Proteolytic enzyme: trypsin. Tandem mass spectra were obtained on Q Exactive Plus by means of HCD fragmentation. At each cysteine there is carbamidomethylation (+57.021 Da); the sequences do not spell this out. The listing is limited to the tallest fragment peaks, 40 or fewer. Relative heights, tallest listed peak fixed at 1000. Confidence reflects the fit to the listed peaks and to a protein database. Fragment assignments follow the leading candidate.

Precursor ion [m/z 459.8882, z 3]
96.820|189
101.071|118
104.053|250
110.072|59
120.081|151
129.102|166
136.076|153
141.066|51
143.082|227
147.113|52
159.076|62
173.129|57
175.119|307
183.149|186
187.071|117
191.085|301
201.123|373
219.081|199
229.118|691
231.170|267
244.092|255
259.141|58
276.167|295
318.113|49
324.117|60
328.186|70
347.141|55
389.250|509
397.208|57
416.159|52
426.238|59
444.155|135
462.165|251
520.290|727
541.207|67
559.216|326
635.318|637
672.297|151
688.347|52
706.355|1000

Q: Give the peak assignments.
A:
706.36: y6
520.29: y4
635.32: y5
389.25: y3
559.22: b5
175.12: y1
191.09: a2
276.17: y2
244.09: internal-QD
462.17: b4
104.05: imm(M)
219.08: b2
672.30: b6
444.16: b4-H2O
101.07: imm(Q)
187.07: internal-AD
541.21: b5-H2O
159.08: internal-AD-CO
259.14: y2-NH3
397.21: internal-DPIA
347.14: b3
688.35: y6-H2O
318.11: internal-ADM

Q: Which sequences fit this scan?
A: SMQDPIADMLTR
Probability: 99%

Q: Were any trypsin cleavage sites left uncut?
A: Zero missed sites.